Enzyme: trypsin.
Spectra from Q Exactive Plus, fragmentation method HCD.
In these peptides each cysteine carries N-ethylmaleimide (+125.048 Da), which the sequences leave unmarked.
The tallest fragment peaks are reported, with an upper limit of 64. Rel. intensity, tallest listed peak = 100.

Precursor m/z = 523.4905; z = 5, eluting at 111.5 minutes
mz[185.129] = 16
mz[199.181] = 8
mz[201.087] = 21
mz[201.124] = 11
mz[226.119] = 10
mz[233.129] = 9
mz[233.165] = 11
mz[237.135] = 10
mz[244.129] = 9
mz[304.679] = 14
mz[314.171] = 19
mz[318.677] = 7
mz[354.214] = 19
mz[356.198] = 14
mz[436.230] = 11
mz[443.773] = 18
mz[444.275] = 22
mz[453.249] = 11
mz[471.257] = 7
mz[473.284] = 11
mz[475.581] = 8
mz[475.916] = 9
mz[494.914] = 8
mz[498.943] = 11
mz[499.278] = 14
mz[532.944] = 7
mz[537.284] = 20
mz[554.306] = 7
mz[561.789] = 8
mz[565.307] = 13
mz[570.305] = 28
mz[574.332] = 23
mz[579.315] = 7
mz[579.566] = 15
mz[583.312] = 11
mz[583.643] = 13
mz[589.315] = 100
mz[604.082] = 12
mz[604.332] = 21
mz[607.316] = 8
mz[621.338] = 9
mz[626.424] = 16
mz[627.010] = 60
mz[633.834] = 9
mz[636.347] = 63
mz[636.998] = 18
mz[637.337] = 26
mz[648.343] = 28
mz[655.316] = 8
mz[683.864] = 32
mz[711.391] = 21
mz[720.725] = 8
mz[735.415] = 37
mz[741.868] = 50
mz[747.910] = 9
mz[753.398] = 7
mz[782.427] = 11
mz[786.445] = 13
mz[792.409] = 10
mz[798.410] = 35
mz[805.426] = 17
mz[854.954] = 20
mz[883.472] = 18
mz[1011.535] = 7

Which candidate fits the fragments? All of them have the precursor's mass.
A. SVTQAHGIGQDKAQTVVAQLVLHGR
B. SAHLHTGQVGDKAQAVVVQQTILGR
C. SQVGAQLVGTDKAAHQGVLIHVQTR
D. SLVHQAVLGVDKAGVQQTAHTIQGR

Option D: SLVHQAVLGVDKAGVQQTAHTIQGR. Tally of matched b and y ions: 1 for A, 0 for B, 1 for C and 22 for D.

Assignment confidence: 0.99
Annotation: y4 at 473.284 | y5 at 574.332 | y6 at 711.391 | y6²⁺ at 356.198 | y7 at 782.427 | y8 at 883.472 | y9 at 1011.535 | y10²⁺ at 570.305 | y12²⁺ at 648.343 | y13²⁺ at 683.864 | y14²⁺ at 747.910 | y14³⁺ at 498.943 | y15²⁺ at 805.426 | y15³⁺ at 537.284 | y16²⁺ at 854.954 | y17³⁺ at 589.315 | y18³⁺ at 627.010 | b2 at 201.124 | b5 at 565.307 | b6 at 636.347 | b6²⁺ at 318.677 | b7 at 735.415 | y10-NH3²⁺ at 561.789 | int VH at 237.135 | int DK at 244.129 | int VHQA at 436.230 | y14³⁺+i at 499.278